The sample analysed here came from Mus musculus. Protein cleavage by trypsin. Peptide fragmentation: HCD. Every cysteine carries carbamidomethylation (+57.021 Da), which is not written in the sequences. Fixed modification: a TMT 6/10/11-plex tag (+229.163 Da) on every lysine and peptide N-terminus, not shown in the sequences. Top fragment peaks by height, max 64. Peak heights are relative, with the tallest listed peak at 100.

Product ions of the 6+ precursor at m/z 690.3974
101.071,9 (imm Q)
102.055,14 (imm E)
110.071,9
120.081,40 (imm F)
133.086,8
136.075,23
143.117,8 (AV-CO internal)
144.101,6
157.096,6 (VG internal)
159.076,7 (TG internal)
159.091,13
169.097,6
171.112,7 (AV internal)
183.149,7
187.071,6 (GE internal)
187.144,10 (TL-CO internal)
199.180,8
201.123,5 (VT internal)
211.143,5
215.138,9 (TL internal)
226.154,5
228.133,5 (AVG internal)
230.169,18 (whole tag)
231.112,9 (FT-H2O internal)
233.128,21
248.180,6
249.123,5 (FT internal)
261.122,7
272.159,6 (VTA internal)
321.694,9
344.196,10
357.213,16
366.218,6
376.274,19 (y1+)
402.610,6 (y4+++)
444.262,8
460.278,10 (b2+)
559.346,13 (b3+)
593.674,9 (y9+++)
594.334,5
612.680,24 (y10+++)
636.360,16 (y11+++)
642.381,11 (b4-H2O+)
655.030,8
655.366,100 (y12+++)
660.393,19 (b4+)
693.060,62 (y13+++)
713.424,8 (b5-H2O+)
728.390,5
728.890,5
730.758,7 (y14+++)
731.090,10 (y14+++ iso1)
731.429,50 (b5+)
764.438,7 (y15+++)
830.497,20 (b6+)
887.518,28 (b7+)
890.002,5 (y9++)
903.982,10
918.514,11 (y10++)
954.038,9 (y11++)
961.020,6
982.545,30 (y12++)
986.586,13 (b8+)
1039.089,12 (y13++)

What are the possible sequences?
MVVTAVGVNSQTGIIFTLLGAGGEEEEKKDK
P(correct): 90%
Close rivals: nothing close

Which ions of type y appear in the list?
y1, y4, y9, y10, y11, y12, y13, y14 and y15.

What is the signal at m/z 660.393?
You are looking at b4+ at m/z 660.393, which corresponds to the first 4 residues (MVVT), charge 1+.